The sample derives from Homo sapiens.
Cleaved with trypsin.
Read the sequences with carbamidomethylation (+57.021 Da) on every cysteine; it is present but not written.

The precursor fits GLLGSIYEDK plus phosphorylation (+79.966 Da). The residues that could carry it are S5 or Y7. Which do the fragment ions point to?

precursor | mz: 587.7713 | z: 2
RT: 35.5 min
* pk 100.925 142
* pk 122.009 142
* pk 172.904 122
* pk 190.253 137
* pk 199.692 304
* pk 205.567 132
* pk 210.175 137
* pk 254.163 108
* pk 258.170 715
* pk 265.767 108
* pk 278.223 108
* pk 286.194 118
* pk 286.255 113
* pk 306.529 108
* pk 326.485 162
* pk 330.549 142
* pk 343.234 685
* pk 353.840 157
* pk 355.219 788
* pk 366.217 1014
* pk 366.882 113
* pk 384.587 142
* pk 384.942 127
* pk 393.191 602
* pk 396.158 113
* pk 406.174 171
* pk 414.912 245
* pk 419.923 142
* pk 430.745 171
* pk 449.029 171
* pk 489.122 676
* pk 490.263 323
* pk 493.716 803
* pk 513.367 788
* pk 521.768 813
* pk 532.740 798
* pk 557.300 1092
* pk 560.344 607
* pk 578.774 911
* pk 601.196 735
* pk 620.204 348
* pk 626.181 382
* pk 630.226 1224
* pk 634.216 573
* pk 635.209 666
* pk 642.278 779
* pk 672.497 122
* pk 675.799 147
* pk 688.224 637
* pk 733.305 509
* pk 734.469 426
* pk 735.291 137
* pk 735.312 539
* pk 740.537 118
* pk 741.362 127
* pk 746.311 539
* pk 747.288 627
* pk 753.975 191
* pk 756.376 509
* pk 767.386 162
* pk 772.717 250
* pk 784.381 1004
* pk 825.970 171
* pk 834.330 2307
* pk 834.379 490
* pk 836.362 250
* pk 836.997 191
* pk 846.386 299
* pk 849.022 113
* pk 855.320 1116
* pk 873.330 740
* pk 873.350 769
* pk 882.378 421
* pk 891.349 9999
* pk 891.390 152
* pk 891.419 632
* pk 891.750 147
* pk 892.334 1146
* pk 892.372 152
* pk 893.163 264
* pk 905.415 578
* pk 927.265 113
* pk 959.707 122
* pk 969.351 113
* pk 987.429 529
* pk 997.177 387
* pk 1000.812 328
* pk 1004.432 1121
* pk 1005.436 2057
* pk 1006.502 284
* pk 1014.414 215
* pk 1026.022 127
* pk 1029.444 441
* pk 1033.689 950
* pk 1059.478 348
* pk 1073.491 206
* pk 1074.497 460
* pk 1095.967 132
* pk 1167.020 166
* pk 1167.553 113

Localization to Y7 is in line with y4 at 634.216 and y5 at 747.288; localization to S5 is not. It is on Y7, making the peptide GLLGSIY[Phospho]EDK.

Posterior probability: 98%
Fragment ions:
493.72,y8-H2O²⁺
578.77,precursor-H2O²⁺
634.22,y4
747.29,y5
834.33,y6
873.33,y7-H2O
891.35,y7
1004.43,y8